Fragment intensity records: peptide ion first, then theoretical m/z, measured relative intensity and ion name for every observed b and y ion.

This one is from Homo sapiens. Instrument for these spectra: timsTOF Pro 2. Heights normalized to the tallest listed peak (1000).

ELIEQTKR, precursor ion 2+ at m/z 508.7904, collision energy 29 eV
243.1339: 281 = b2, 303.2139: 151 = y2, 356.2180: 87 = b3, 404.2616: 135 = y3, 485.2606: 68 = b4, 532.3202: 340 = y4, 613.3192: 15 = b5, 661.3628: 928 = y5, 714.3668: 37 = b6, 774.4468: 1000 = y6,
842.4618: 49 = b7, 887.5309: 33 = y7

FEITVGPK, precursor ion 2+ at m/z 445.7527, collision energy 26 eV
244.1656: 38 = y2, 277.1183: 73 = b2, 301.1870: 130 = y3, 390.2024: 69 = b3, 400.2554: 128 = y4, 491.2500: 65 = b4, 501.3031: 113 = y5, 614.3872: 1000 = y6, 743.4298: 283 = y7, 744.3926: 53 = b7

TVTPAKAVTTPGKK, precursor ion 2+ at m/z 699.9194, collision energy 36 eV
302.1711: 912 = b3, 429.2820: 769 = y4, 598.3559: 1000 = b6, 631.3774: 483 = y6, 669.3930: 549 = b7, 730.4457: 220 = y7, 768.4614: 297 = b8, 801.4829: 670 = y8, 869.5091: 330 = b9, 929.5778: 286 = y9,
970.5568: 428 = b10, 1000.6149: 363 = y10, 1097.6677: 396 = y11, 1198.7155: 417 = y12

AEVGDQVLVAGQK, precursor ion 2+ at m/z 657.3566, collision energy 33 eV
332.1928: 663 = y3, 403.2299: 516 = y4, 502.2984: 600 = y5, 600.2624: 453 = b6, 615.3824: 453 = y6, 699.3308: 400 = b7, 714.4509: 874 = y7, 812.4149: 379 = b8, 842.5095: 432 = y8, 957.5364: 305 = y9,
982.5204: 232 = b10, 1014.5579: 1000 = y10, 1113.6262: 137 = y11

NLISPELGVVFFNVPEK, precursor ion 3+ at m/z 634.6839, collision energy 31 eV
228.1343: 490 = b2, 276.1554: 633 = y2, 341.2183: 816 = b3, 373.2082: 235 = y3, 428.2504: 745 = b4, 440.7318: 602 = y7^2+, 472.2766: 357 = y4, 586.3195: 235 = y5, 654.3457: 643 = b6, 733.3879: 449 = y6,
737.9006: 888 = y13^2+, 767.4298: 571 = b7, 781.4167: 388 = y14^2+, 824.4512: 592 = b8, 880.4564: 1000 = y7, 923.5197: 214 = b9, 979.5247: 479 = y8, 1022.5881: 133 = b10, 1078.5931: 612 = y9, 1135.6146: 204 = y10,
1169.6565: 459 = b11

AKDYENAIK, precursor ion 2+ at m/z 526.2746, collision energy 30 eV
260.1969: 315 = y2, 315.1663: 225 = b3, 331.2340: 167 = y3, 445.2769: 246 = y4, 478.2296: 235 = b4, 574.3195: 326 = y5, 607.2722: 214 = b5, 721.3151: 134 = b6, 737.3828: 398 = y6, 792.3522: 185 = b7,
852.4098: 1000 = y7, 905.4363: 181 = b8, 980.5048: 196 = y8

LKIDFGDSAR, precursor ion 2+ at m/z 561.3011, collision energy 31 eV
242.1863: 189 = b2, 333.1881: 85 = y3, 355.2704: 151 = b3, 448.2150: 76 = y4, 470.2973: 66 = b4, 505.2365: 121 = y5, 617.3657: 11 = b5, 652.3049: 405 = y6, 674.3872: 69 = b6, 767.3318: 313 = y7,
789.4141: 39 = b7, 880.4159: 1000 = y8, 947.4833: 29 = b9, 1008.5109: 67 = y9

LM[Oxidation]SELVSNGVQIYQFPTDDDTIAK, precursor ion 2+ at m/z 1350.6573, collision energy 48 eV
590.2854: 1000 = b5, 689.3538: 196 = b6, 975.4630: 784 = y9, 1122.5314: 784 = y10, 1413.6532: 216 = y12

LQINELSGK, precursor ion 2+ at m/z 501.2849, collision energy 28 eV
204.1343: 190 = y2, 242.1499: 333 = b2, 291.1663: 226 = y3, 355.2340: 124 = b3, 404.2504: 106 = y4, 469.2769: 124 = b4, 533.2930: 204 = y5, 598.3195: 145 = b5, 647.3359: 794 = y6, 711.4036: 106 = b6,
760.4199: 1000 = y7, 888.4785: 491 = y8

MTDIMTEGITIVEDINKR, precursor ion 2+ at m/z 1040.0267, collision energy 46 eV
592.2469: 424 = b5, 645.3679: 988 = y5, 822.3372: 341 = b7, 873.4789: 282 = y7, 879.3586: 1000 = b8, 986.5629: 129 = y8, 1087.6106: 388 = y9, 1257.7162: 318 = y11

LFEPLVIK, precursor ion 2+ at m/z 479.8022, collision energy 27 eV
260.1969: 102 = y2, 261.1598: 116 = b2, 359.2653: 169 = y3, 390.2024: 51 = b3, 472.3493: 56 = y4, 487.2551: 23 = b4, 569.4021: 585 = y5, 600.3392: 83 = b5, 698.4447: 1000 = y6, 699.4076: 127 = b6,
812.4916: 213 = b7, 845.5131: 475 = y7

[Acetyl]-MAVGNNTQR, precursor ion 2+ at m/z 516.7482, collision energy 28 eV
404.2252: 504 = y3, 515.2283: 459 = b5, 518.2681: 648 = y4, 632.3110: 829 = y5, 689.3325: 1000 = y6

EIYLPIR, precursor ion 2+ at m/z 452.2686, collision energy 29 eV
243.1339: 227 = b2, 288.2030: 115 = y2, 385.2558: 412 = y3, 406.1973: 131 = b3, 498.3398: 303 = y4, 661.4032: 1000 = y5, 774.4872: 93 = y6